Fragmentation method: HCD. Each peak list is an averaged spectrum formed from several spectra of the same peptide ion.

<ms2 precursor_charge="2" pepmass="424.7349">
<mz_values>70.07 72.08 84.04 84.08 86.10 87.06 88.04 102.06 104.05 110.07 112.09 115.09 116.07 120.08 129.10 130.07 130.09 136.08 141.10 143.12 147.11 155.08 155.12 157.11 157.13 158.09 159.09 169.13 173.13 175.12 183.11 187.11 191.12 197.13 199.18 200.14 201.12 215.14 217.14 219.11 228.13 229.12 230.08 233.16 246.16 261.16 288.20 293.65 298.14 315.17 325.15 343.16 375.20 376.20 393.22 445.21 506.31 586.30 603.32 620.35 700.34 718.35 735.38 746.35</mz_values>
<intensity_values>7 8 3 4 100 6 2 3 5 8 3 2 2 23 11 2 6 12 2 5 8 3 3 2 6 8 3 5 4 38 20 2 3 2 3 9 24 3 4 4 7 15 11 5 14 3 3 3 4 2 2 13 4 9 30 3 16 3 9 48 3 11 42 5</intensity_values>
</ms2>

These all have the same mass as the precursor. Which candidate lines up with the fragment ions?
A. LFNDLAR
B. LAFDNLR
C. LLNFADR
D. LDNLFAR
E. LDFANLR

Option D, LDNLFAR.

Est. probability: 0.99
Fragment matches:
| m/z | ion |
|---|---|
| 86.10 | imm L/I |
| 87.06 | imm N |
| 88.04 | imm D |
| 112.09 | imm R-NH3 |
| 120.08 | imm F |
| 157.11 | y(1)-H2O |
| 158.09 | y(1)-NH3 |
| 175.12 | y(1) |
| 191.12 | int(FA-CO) |
| 200.14 | int(NL-CO) |
| 201.12 | a(2) |
| 219.11 | int(FA) |
| 228.13 | int(NL) |
| 229.12 | b(2) |
| 230.08 | int(DN) |
| 233.16 | int(LF-CO) |
| 246.16 | y(2) |
| 261.16 | int(LF) |
| 315.17 | a(3) |
| 325.15 | b(3)-H2O |
| 343.16 | b(3) |
| 375.20 | int(NLF) |
| 376.20 | y(3)-NH3 |
| 393.22 | y(3) |
| 506.31 | y(4) |
| 620.35 | y(5) |
| 718.35 | y(6)-NH3 |
| 735.38 | y(6) |